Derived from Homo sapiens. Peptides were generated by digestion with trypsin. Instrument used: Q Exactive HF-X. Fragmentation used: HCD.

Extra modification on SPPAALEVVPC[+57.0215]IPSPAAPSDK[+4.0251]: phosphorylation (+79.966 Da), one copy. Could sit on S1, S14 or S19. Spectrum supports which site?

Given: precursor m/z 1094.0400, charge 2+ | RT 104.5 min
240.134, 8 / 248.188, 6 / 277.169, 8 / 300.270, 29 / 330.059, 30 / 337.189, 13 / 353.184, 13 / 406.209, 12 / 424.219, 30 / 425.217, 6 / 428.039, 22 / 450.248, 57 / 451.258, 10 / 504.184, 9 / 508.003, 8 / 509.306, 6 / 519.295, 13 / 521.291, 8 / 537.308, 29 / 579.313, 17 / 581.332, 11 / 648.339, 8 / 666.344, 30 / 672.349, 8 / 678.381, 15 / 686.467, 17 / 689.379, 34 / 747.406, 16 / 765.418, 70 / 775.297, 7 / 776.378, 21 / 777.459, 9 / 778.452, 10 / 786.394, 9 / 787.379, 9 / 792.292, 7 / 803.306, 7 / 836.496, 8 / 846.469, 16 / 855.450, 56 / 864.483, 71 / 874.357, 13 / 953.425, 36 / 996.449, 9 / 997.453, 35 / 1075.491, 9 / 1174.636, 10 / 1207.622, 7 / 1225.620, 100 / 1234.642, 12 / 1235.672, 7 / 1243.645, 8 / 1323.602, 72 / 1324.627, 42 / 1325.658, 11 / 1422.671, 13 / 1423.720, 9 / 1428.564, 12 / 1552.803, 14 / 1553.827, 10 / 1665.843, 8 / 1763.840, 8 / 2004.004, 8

site: S14 | peptide: SPPAALEVVPC[+57.0215]IPS[+79.9663]PAAPSDK[+4.0251]. Ion evidence (y4 at 450.248, y5 at 521.291 and y7 at 689.379) fits S14, not S19. Placement on S14 fits b8 at 765.418, b9 at 864.483 and y12 at 1323.602; placement on S1 does not.

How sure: confident, 99%
Ions assigned:
- 240.134: internal-PAA
- 337.189: internal-PPAA
- 353.184: b4
- 406.209: b5-H2O
- 424.219: b5
- 450.248: y4
- 504.184: internal-PS[+79.9663]PAA
- 509.306: a6
- 519.295: b6-H2O
- 521.291: y5
- 537.308: b6
- 579.313: internal-PPAALE
- 581.332: internal-PAALEV
- 648.339: b7-H2O
- 666.344: b7
- 672.349: y7-NH3
- 689.379: y7
- 747.406: b8-H2O
- 765.418: b8
- 846.469: b9-H2O
- 855.450: y9-H3PO4
- 864.483: b9
- 953.425: y9
- 1225.620: y12-H3PO4
- 1234.642: b12
- 1323.602: y12
- 1422.671: y13
- 1552.803: y15-H3PO4
- 1763.840: y16